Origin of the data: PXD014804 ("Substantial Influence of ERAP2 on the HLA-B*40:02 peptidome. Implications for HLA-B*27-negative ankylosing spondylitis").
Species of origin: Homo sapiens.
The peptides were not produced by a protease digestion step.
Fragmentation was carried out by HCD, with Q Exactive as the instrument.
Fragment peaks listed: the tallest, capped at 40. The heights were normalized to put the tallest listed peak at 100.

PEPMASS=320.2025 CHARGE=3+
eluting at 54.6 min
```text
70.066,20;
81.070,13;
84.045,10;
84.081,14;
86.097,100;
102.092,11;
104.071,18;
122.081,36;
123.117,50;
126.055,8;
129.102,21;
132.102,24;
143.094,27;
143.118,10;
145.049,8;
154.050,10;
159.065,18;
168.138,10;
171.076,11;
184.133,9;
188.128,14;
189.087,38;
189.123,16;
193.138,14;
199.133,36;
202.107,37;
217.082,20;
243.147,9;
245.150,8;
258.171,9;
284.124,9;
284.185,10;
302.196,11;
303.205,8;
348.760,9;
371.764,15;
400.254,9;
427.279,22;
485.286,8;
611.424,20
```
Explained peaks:
y1	132.102
y2	189.123
y7^2+	371.764
b2	217.082
y8-H2O^2+	427.279
a2	189.087
E-H2O immonium	84.045
K-NH3 immonium	84.081
L/I immonium	86.097
Top hit: SEAKKLLGL, probability 0.90
PTMs: none
Monoisotopic mass: 957.5859 Da
Bond coverage: 3 of 8
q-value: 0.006
Organism: Homo sapiens
Stretches of unproven order: S1-E2, A3-L7